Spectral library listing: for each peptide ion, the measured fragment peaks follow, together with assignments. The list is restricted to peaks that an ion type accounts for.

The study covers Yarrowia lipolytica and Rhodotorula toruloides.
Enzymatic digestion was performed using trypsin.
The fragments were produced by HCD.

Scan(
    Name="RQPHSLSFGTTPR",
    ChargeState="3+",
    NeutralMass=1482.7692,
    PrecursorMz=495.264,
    mz_array=[110.071,120.080,173.128,175.118,201.123,255.145,260.143,272.171,285.167,294.654,303.659,351.196,360.201,373.221,382.220,394.712,403.717,468.247,474.264,477.251,483.258,489.261,491.285,505.762,519.279,531.288,547.281,588.305,606.311,678.357,719.390,747.377,765.388,788.417,806.427,878.472,947.489,965.504],
    intensity_array=[4.9,8.2,8.0,4.5,4.7,10.5,47.7,5.6,9.6,40.1,86.5,22.9,27.4,5.2,3.6,38.2,31.9,10.1,11.9,5.8,9.8,79.8,3.7,6.2,26.2,66.5,4.5,8.3,14.3,52.2,6.1,7.7,100.0,5.3,4.8,25.7,5.6,22.8],
    annotation=["immonium H","immonium F","int(SL-CO)","y1","int(SL)","y2-NH3","b4^2","y2","b2","b5-H2O^2","b5^2","b6-H2O^2","b6^2","y3","b3","b7-H2O^2","b7^2","b8-H2O^2","y4","b8^2","y9^2","precursor-H2O^3","a4","b9^2","b4","y5","b10-H2O^2","b5-H2O","b5","y6","b6","y7-H2O","y7","b7-H2O","b7","y8","y9-H2O","y9"]
)
ID confidence: very strong, 99%

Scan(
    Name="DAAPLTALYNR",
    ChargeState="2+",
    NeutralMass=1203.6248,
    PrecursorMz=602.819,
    mz_array=[136.074,141.102,159.076,169.097,175.119,183.148,187.071,211.143,258.108,289.163,294.181,312.192,355.161,383.228,452.225,465.263,474.268,496.310,509.787,565.308,636.346,737.392,850.476,947.527,1018.572],
    intensity_array=[1.5,4.7,23.8,4.3,2.9,25.3,47.8,18.3,14.1,2.3,3.3,6.9,4.5,4.7,15.3,27.1,80.1,2.6,9.5,15.0,27.4,79.7,27.7,100.0,6.2],
    annotation=["immonium Y","int(AP-CO)","a2","int(AP)","y1","int(PL-CO)","b2","int(PL)","b3","y2","int(PLT-H2O)","int(PLT)","b4","int(APLT)","y3","y8-H2O^2","y8^2","int(PLTAL)","y9^2","y4","y5","y6","y7","y8","y9"]
)
ID confidence: very strong, 99%